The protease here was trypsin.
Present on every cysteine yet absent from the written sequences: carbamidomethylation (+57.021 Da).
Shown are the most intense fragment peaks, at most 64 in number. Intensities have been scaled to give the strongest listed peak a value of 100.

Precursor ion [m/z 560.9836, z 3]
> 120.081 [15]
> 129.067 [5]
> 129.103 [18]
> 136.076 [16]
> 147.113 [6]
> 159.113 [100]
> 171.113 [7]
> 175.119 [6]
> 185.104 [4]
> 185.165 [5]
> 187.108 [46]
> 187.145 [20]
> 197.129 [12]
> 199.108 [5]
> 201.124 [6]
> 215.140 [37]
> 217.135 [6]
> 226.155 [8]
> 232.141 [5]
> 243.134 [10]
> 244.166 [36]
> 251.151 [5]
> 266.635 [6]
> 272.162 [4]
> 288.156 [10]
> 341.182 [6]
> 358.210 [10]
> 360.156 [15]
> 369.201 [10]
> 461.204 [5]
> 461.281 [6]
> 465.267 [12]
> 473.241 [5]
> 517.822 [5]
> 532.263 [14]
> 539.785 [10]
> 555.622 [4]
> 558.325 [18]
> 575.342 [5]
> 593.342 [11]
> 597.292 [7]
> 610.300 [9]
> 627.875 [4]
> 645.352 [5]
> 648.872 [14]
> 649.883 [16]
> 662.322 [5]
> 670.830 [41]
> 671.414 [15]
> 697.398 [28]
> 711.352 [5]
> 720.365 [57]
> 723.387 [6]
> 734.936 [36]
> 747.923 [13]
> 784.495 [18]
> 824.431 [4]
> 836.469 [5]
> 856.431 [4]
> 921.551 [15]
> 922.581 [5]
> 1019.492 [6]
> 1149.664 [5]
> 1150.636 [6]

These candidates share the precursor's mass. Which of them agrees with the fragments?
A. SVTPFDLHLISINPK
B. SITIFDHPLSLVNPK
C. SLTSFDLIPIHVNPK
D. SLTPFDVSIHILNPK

A, namely SVTPFDLHLISINPK. Ion matches (b and y): 16 for A, 4 for B, 4 for C and 6 for D.

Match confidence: 99%
Ions assigned: Imm-F at 120.08; y1-H2O at 129.10; y1 at 147.11; a2 at 159.11; internal TP-CO at 171.11; b2 at 187.11; internal TP at 199.11; internal VT at 201.12; y2-H2O at 226.16; y2 at 244.17; internal LH at 251.15; b3 at 288.16; y3-NH3 at 341.18; y3 at 358.21; internal PFD at 360.16; internal TPFD at 461.20; y8++ at 461.28; y12+++ at 465.27; internal PFDL at 473.24; y9++ at 517.82; y5 at 558.33; y10++ at 575.34; internal PFDLH at 610.30; y11++ at 648.87; y6 at 671.41; y12++ at 697.40; internal PFDLHL at 723.39; y13++ at 747.92; y7 at 784.50; y8 at 921.55; y10 at 1149.66